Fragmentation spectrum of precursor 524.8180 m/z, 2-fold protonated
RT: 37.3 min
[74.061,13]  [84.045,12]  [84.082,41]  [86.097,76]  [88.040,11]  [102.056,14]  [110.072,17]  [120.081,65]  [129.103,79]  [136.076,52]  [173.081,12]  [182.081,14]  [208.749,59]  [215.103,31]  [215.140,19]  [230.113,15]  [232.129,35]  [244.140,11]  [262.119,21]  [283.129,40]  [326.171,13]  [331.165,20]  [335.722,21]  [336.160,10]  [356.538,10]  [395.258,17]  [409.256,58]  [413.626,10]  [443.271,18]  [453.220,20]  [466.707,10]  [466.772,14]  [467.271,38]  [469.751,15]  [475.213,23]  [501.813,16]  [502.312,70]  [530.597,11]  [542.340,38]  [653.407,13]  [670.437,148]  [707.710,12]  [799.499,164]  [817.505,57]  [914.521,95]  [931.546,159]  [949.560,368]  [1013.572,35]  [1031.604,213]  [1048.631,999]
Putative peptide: SRAKVKFNV, probability 99%
Mods: none; Elemental formula: C47H81N15O12; Monoisotopic mass: 1047.6189 Da; Error: +2.4 ppm; Matched intensity: 59%; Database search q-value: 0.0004; Protein match: Nucleolar protein 56 (NOP56, O00567); Position in protein: 153-161; Organism: Homo sapiens
Peaks accounted for:
1048.63 precursor
799.50 b7-H2O
931.55 b8
670.44 b6
914.52 b8-NH3
120.08 F immonium
409.26 b7++
817.51 b7
84.08 K-NH3 immonium
542.34 b5
232.13 y2
215.10 y2-NH3
335.72 b6++
443.27 b4
653.41 b6-NH3
244.14 b2

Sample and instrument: Biological source: Homo sapiens. No protease digestion was performed before the peptides were measured. MS used: orbitrap.